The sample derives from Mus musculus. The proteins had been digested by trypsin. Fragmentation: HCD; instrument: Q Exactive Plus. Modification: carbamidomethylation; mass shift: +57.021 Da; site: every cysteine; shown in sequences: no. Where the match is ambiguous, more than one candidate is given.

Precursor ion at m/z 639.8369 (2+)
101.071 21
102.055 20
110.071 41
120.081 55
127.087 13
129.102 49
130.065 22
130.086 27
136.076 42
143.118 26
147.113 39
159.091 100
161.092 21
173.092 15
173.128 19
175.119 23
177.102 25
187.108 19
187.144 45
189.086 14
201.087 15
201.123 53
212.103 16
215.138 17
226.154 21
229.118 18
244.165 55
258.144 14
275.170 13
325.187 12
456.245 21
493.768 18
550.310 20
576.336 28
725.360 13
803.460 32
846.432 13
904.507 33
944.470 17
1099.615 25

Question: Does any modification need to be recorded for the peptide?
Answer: No, none.

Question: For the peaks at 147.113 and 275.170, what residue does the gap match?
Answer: The gap amounts to 128.057; the matching residue is glutamine (Q) at residue mass 128.059.

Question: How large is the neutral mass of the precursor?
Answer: It is 1277.659 Da, since (m/z − 1.00728) × 2 gives that value.

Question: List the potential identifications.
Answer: TSWTNLSTIQK
Match confidence: secure, 99%

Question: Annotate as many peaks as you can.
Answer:
159.091,Imm-W
129.102,y1-H2O
147.113,y1
904.507,y8
803.460,y7
576.336,y5
130.086,y1-NH3
161.092,a2
101.071,Imm-Q
258.144,y2-NH3
189.086,b2
275.170,y2

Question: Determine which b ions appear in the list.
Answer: b2.

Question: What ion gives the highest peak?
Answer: Identity of m/z 159.091: Imm-W - the immonium ion of tryptophan.

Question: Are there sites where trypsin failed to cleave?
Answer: Zero missed sites.

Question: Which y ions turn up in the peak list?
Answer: y1, y2, y5, y7 and y8.